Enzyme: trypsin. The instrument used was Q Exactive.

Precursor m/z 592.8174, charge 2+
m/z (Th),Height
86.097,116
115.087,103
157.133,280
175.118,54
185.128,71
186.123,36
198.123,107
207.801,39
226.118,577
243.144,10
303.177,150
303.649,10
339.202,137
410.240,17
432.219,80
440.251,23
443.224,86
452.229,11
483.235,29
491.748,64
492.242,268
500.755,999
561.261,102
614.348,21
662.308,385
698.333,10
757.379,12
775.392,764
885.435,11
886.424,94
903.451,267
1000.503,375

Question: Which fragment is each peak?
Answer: y_1+ +R at 175.118, y_2+ +Q at 303.177, y_3+ +E at 432.219, y_4+ +E at 561.261, y_5+ +T at 662.308, y_6+ +L at 775.392, y_7+ +Q at 903.451, y_7++ at 452.229, y_8+ +P at 1000.503, y_8++ at 500.755, b_2+ +AL at 185.128, b_4+ +PQ at 410.240, y_6-H2O+ at 757.379, y_7-H2O+ at 885.435, y_7-NH3+ at 886.424, y_7-H2O++ at 443.224, y_8-H2O++ at 491.748, y_8-NH3++ at 492.242, a_2+ at 157.133, internal-PQ-CO at 198.123, internal-PQ at 226.118, internal-LPQ at 339.202, internal-PQLT at 440.251, internal-PQLTEE at 698.333, imm L/I at 86.097

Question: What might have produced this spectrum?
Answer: ALPQLTEEQR
Posterior probability: 0.99

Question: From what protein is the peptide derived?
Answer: Integration host factor (RAM_14000, A0A9R0NVA5), residues 2 to 11.

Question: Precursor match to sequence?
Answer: Referenced to the computed m/z of 592.8171, the error is +0.5 ppm.

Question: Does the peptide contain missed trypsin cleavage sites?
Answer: None.